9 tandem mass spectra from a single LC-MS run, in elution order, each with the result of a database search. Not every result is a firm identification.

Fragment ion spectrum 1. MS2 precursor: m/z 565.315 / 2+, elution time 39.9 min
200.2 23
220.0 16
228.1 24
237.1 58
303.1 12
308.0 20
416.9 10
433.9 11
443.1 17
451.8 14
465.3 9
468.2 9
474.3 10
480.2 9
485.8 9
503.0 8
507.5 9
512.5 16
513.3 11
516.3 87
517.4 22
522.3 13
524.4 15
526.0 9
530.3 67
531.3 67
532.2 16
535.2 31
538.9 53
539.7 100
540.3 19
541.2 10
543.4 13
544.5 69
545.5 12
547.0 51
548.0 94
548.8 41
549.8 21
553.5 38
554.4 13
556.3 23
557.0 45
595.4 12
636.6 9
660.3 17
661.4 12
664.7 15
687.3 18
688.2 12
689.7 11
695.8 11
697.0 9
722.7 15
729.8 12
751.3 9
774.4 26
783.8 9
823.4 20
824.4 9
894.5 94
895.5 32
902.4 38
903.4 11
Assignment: [Carbamidomethyl]-GLQSGVDIGVK
Chance of being right: 20%
Alternative assignments: KVQSGNINAAK 5%
Peak identities, assuming the first: 303.1 (y3+); 531.3 (y5+); 687.3 (y7+); 774.4 (y8+); 902.4 (y9+); 451.8 (y9++); 228.1 (b2+); 443.1 (b4+); 200.2 (a2+); 556.3 (prec-H2O++); 532.2 (y5+ M+1); 903.4 (y9+ M+1)

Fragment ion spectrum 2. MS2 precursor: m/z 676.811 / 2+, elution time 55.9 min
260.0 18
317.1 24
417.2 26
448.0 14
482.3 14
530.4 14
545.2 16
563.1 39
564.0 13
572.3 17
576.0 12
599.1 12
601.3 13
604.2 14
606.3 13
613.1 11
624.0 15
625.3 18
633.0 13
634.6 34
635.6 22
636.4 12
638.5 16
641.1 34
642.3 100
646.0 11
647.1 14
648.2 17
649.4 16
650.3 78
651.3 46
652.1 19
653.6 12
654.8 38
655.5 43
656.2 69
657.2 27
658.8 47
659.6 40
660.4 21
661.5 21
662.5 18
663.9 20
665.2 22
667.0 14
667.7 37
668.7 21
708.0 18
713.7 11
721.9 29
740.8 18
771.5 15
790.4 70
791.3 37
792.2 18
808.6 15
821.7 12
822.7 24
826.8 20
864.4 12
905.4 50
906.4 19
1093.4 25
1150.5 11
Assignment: no peptide assigned

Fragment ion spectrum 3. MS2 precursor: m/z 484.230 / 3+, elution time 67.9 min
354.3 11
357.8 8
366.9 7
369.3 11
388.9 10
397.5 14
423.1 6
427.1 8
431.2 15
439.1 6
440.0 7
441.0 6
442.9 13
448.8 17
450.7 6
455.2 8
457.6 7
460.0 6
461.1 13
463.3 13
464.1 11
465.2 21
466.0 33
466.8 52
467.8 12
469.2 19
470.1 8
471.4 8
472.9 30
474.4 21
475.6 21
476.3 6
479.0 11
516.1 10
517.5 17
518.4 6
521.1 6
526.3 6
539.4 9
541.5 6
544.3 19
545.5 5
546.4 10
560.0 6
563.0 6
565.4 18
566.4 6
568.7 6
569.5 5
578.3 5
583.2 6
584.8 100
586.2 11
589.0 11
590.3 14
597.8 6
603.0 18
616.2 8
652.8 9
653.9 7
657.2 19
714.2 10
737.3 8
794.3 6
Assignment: [Carbamidomethyl]-DHSFLGFEWQK
Chance of being right: 40%
Alternative assignments: DH[Carbamidomethyl]SFLGFEWQK 20%; D[Carbamidomethyl]HSFLGFEWQK 5%
Peak identities, assuming the first: 461.1 (y3+); 590.3 (y4+); 737.3 (y5+); 369.3 (y5++); 794.3 (y6+); 544.3 (b4+); 657.2 (b5+); 714.2 (b6+); 357.8 (b6++); 431.2 (b7++); 589.0 (b9++); 652.8 (b10++); 545.5 (b4+ M+1)

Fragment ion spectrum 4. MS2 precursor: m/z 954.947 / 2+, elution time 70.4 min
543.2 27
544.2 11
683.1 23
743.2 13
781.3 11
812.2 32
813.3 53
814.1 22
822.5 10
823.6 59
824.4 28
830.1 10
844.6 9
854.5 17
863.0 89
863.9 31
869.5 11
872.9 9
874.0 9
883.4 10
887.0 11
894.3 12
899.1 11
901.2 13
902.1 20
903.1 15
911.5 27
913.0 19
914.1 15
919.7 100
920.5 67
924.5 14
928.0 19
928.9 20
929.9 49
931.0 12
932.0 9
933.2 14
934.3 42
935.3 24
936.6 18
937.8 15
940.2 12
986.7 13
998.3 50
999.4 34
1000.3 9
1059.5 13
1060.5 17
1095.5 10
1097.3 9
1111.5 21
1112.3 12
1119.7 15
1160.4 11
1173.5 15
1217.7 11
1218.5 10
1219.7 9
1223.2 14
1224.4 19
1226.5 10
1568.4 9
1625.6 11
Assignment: AIVGN[Deamidated]NDLLWEDYEEK
Chance of being right: 55%
Alternative assignments: AIVGNN[Deamidated]DLLWEDYEEK 40%
Peak identities, assuming the first: 683.1 (y5+); 812.2 (y6+); 998.3 (y7+); 1111.5 (y8+); 1224.4 (y9+); 1568.4 (y12+); 1625.6 (y13+); 813.3 (y13++); 863.0 (y14++); 919.7 (y15++); 911.5 (b9+); 1226.5 (b11+); 781.3 (b8-NH3+); 894.3 (b9-NH3+); 883.4 (a9+); 999.4 (y7+ M+1); 1112.3 (y8+ M+1)

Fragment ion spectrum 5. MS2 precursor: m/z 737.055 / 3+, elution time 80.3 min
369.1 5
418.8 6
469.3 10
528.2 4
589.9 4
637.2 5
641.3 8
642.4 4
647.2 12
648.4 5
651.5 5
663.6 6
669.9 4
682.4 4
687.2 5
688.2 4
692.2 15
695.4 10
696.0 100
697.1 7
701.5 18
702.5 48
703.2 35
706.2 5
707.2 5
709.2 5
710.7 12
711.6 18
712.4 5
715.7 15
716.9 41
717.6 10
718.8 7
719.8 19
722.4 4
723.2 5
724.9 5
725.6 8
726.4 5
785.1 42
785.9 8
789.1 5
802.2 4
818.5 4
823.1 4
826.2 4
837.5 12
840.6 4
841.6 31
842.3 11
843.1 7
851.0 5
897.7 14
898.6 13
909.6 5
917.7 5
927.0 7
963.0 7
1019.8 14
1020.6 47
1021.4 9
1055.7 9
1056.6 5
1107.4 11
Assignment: VADELLFEELLTPEGAH[Carbamidomethyl]IR
Chance of being right: 50%
Alternative assignments: VADELLFEELLTPE[Carbamidomethyl]GAHIR 20%
Peak identities, assuming the first: 469.3 (y8++); 647.2 (y11++); 711.6 (y12++); 785.1 (y13++); 841.6 (y14++); 1019.8 (y17++); 1055.7 (y18++); 528.2 (b5+); 641.3 (b6+); 917.7 (b8+); 818.5 (y7-H2O+); 702.5 (y12-H2O++)

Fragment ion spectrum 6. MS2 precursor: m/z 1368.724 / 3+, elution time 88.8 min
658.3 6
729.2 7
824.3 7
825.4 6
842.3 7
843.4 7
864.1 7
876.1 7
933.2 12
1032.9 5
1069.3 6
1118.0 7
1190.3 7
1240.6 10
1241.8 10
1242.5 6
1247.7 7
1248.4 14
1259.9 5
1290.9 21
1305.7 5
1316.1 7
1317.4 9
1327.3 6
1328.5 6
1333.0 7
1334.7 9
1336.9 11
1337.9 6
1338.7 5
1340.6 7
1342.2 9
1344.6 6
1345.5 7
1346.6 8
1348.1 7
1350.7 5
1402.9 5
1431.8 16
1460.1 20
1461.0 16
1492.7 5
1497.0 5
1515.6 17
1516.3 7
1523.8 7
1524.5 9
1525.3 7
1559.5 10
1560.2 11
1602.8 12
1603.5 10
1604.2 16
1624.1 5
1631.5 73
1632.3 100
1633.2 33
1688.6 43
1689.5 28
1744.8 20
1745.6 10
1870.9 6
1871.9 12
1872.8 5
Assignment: SFQGPVLIGSAQGGVNIEDVAAEN[Deamidated]PEAIVKEPIDIVEGIK
Chance of being right: 30%
Alternative assignments: none close
Peak identities: 658.3 (y6+); 933.2 (y17++); 1118.0 (y21++); 1431.8 (y27++); 1460.1 (y28++); 1524.5 (y29++); 1560.2 (y30++); 1603.5 (y31++); 1632.3 (y32++); 1688.6 (y33++); 1744.8 (y34++); 1871.9 (y37++); 1248.4 (y37+++); 729.2 (b7+); 842.3 (b8+); 1242.5 (b13+); 1497.0 (b30++); 1240.6 (y11+ or y23++); 1290.9 (y38+++ or b26++); 1515.6 (y29-H2O++ or y29-NH3++)

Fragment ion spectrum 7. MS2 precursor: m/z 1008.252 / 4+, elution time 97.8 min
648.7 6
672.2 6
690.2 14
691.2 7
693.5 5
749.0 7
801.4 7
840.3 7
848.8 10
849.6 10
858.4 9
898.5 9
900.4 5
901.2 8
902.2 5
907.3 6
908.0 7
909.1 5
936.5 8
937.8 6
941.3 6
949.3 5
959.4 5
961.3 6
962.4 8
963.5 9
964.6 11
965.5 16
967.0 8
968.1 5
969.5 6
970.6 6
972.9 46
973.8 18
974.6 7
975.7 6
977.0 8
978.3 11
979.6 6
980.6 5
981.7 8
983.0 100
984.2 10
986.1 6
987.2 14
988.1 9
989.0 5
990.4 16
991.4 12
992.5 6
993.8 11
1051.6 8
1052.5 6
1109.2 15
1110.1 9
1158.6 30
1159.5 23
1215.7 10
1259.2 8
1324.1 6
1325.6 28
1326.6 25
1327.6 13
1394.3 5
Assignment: RTGPAATTLSDTAAAESLVDSSEVTVIGFFKDVE[Carbamidomethyl]SDSAK
Chance of being right: 10%
Alternative assignments: RTGPAATTLSDTAAAESLVDSSE[Carbamidomethyl]VTVIGFFKDVESDSAK 10%; RTGPAATTLSDTAAAESLVDSSEVTVIGFFKDVESD[Carbamidomethyl]SAK 10%
Peak identities, assuming the first: 907.3 (y8+); 964.6 (y17++); 1051.6 (y19++); 1109.2 (y20++); 1158.6 (y21++); 1394.3 (y26++); 898.5 (b19-H2O++)

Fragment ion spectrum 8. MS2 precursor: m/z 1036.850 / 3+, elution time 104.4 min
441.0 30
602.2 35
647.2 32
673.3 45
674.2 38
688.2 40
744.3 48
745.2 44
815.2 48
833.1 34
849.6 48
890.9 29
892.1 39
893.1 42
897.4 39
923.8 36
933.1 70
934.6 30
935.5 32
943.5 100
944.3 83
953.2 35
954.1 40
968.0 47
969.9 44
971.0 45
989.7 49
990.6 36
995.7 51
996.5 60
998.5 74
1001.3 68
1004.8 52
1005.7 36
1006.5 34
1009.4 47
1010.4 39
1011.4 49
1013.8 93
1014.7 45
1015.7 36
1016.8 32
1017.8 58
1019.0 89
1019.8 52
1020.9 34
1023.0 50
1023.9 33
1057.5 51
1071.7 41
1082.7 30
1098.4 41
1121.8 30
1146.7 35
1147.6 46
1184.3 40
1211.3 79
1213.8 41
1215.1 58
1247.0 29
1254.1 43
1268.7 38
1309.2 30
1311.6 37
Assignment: no reliable match

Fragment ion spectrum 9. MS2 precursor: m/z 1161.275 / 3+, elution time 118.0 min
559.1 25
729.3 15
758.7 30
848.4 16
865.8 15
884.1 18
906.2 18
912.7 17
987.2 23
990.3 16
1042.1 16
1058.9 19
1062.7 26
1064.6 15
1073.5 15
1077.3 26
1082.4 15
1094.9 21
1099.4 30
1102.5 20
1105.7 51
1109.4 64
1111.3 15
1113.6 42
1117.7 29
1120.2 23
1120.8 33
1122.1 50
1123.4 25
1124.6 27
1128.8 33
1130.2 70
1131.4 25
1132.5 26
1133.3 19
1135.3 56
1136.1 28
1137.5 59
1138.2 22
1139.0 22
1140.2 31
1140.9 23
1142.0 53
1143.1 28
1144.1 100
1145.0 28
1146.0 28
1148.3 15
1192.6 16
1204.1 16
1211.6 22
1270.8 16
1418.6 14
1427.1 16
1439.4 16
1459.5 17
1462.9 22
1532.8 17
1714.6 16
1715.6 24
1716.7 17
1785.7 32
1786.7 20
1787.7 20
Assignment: no peptide assigned

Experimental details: The digesting enzyme was trypsin. Precursors were fragmented using CID. Low-resolution MS/MS; allow 0.5 m/z on fragment masses.